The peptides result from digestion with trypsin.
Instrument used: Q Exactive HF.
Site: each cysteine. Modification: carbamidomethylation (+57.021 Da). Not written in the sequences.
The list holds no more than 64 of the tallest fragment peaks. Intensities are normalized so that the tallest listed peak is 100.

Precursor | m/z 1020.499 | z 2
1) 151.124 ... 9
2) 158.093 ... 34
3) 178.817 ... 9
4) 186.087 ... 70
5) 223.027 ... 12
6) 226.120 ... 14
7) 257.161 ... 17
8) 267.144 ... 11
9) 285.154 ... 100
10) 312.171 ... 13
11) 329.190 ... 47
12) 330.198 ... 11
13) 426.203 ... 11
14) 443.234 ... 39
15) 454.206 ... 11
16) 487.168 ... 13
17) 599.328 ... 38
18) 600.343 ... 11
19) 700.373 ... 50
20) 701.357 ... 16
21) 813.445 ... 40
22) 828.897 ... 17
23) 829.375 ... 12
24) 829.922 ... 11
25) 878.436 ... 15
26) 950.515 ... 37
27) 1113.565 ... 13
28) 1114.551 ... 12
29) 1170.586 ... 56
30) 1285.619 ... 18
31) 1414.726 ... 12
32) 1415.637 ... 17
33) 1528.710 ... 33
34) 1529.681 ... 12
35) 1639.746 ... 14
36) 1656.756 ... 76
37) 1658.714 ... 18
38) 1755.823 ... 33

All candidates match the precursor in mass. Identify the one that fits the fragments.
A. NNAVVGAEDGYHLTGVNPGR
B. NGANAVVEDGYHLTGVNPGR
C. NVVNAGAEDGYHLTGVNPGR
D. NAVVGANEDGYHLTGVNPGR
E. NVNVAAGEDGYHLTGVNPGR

Answer: D

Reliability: 0.99
Fragment assignments: a(2) (158.093), b(2) (186.087), a(3) (257.161), b(3)-H2O (267.144), b(3) (285.154), y(3)-NH3 (312.171), y(3) (329.190), y(4)-NH3 (426.203), y(4) (443.234), y(6) (599.328), y(7) (700.373), y(8) (813.445), y(16)++ (828.897), y(17)++ (878.436), y(9) (950.515), y(10) (1113.565), y(11) (1170.586), y(12) (1285.619), y(14) (1528.710), y(16)-NH3 (1639.746), y(16) (1656.756), y(17) (1755.823)